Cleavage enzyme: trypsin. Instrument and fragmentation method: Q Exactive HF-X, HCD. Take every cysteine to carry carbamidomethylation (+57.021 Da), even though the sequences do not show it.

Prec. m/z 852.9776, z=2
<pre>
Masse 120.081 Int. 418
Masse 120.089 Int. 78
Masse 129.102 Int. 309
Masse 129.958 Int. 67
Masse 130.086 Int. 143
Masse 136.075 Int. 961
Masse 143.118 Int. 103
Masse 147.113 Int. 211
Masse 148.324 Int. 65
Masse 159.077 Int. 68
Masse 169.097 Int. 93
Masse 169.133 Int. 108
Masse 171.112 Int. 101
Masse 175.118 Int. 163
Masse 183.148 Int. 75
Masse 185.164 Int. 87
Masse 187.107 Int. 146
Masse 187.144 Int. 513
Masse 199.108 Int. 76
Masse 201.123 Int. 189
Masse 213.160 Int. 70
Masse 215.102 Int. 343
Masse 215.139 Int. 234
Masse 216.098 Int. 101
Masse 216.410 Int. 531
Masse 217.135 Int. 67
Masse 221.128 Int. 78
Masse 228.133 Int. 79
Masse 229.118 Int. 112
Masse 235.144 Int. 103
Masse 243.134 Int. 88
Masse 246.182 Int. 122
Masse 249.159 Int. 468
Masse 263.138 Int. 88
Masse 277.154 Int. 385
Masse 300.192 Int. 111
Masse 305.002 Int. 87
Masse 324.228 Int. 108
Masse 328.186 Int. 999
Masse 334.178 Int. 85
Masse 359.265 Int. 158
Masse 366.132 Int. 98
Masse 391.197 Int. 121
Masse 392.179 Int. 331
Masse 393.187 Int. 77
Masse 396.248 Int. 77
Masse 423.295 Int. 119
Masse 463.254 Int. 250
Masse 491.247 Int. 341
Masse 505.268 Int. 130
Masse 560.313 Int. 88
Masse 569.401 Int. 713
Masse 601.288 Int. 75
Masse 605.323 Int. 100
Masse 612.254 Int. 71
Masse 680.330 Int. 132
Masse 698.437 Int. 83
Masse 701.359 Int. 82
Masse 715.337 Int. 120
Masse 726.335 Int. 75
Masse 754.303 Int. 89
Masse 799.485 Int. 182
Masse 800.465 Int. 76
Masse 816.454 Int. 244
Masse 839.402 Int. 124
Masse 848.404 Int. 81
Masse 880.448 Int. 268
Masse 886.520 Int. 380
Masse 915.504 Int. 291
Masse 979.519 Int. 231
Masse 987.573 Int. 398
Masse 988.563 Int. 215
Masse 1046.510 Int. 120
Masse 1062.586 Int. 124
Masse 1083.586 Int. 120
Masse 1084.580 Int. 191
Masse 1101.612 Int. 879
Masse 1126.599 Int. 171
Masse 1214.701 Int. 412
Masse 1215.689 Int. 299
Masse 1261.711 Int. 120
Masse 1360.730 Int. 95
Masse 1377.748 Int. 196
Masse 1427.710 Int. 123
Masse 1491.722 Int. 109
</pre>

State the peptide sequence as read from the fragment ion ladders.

For precursor m/z 852.9776 and charge 2+: neutral mass 1703.941 Da.

y ions in order from the C-terminus, measured from water plus a proton (19.018):
y1 147.113: +128.095 = K
y ion 569.401: +422.288 = unidentified residues
y ion 698.437: +129.036 = E
y ion 799.485: +101.048 = T
y ion 886.520: +87.035 = S
y ion 987.573: +101.053 = T
y ion 1101.612: +114.039 = N
y ion 1214.701: +113.089 = L/I
y ion 1377.748: +163.047 = Y
MH+ exceeds the last y ion by 327.20, corresponding to unidentified residues

Take a proton (1.007) as the start and read the b series from the N-terminus:
b2 215.102: +214.095 = a gap that may be D + V (this step gives no order)
b3 328.186: +113.084 = L/I
b4 491.247: +163.061 = Y

The steps fix [214.095]LYLNTSTE[422.288]K, where a mass stands for residues that they leave open. Each L may be isoleucine.

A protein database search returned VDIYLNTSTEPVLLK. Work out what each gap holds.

Gap 214.095 -> VD (214.095)
Gap 422.288 -> PVLL (422.289)
Calculated mass 1703.935 Da; observed 1703.941 Da.

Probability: 0.99
Peak assignments: 328.186 (b3), 136.075 (imm(Y)), 1101.612 (y10), 569.401 (y5), 249.159 (internal IY-CO), 1214.701 (y11), 987.573 (y9), 277.154 (internal IY), 886.520 (y8), 215.102 (b2), 491.247 (b4), 392.179 (internal DIY), 129.102 (y1-H2O), 463.254 (a4), 147.113 (y1), 1377.748 (y12), 1084.580 (y10-NH3), 201.123 (internal DI-CO), 799.485 (y7), 187.107 (a2), 130.086 (y1-NH3), 505.268 (internal DIYL), 391.197 (internal YLN), 1083.586 (y10-H2O), 423.295 (internal PVLL), 229.118 (internal DI), 300.192 (a3), 216.098 (internal NT), 1360.730 (y12-NH3), 185.164 (internal VL-CO), 698.437 (y6), 701.359 (b6-NH3), 228.133 (internal LN), 213.160 (internal VL)